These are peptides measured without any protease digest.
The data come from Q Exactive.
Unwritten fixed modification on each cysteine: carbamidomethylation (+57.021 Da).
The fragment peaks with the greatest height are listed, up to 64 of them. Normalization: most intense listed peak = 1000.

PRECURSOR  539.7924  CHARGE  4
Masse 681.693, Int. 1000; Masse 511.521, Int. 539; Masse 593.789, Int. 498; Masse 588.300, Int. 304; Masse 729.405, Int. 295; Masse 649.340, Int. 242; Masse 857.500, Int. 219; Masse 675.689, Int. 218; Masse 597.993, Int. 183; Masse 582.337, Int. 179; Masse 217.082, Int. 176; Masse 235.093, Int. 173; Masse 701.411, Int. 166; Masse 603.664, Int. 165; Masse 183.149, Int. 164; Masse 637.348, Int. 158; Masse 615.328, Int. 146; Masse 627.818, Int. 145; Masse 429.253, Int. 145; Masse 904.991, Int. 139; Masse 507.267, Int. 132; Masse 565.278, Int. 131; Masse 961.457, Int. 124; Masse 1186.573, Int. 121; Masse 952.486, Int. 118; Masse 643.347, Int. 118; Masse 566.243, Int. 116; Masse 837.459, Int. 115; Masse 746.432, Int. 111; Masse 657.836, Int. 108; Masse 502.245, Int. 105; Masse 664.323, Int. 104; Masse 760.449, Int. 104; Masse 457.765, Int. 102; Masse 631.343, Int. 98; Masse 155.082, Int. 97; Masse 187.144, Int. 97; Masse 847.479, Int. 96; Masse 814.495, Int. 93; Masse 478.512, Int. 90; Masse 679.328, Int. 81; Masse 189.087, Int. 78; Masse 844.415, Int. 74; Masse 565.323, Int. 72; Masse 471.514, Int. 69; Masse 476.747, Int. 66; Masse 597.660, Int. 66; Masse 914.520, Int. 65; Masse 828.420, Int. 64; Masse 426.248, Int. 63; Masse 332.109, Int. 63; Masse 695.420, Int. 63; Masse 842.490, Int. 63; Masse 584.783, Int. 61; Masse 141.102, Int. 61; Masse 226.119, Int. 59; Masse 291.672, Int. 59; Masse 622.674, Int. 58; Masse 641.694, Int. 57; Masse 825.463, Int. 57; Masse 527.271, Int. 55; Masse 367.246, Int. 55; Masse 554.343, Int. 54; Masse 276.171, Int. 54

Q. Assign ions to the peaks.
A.
681.693  y18+++
511.521  y18++++
593.789  y11++
729.405  internal-PLRSQF
649.340  y17+++
582.337  internal-PLRSQ
217.082  y2-H2O
235.093  y2
183.149  a2
565.278  y10++
961.457  y8
1186.573  y11
657.836  y12++
814.495  a7
332.109  y3-H2O
695.420  b6
842.490  b7
584.783  y11-H2O++
226.119  internal-GPA
825.463  b7-NH3
367.246  internal-PLR

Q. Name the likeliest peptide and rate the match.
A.
#1 LPLRSQFKGPAPRETKDTD | very likely, 90%